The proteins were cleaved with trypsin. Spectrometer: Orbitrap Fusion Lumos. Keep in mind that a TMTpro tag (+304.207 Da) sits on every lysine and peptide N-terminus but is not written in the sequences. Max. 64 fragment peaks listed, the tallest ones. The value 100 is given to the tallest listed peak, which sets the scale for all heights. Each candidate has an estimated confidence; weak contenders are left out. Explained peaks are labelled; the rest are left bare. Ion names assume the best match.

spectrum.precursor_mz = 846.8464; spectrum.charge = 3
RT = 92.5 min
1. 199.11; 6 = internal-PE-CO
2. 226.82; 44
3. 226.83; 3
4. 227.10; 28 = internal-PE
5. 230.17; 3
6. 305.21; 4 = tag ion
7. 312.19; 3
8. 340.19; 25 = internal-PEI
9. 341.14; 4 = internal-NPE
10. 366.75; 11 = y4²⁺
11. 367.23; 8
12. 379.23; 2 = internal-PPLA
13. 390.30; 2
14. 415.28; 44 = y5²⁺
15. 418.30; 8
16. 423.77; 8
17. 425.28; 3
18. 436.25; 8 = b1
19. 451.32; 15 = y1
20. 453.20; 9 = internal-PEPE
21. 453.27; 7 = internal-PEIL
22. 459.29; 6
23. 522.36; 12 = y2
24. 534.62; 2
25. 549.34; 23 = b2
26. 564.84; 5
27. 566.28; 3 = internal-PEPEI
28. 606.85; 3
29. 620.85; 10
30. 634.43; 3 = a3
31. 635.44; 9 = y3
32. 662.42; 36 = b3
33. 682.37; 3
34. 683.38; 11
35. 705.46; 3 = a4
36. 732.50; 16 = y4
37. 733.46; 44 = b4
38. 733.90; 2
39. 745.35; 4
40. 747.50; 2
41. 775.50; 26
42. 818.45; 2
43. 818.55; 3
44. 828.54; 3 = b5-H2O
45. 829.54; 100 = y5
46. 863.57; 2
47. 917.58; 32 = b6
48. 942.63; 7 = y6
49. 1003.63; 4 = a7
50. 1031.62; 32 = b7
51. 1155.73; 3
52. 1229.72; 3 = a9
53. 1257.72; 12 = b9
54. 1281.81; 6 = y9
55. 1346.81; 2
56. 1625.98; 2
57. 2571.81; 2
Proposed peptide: MILALANPEPEILPPLAK
Assignment confidence: near certain, 99%
PTMs: only the fixed ones
Formula: C106[13C]14H202N22[15N]4O30S
Precursor error: +0.9 ppm
Explained intensity: 74%
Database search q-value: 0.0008
Order taken from the database: L5-A6, P8-E9, P10-I12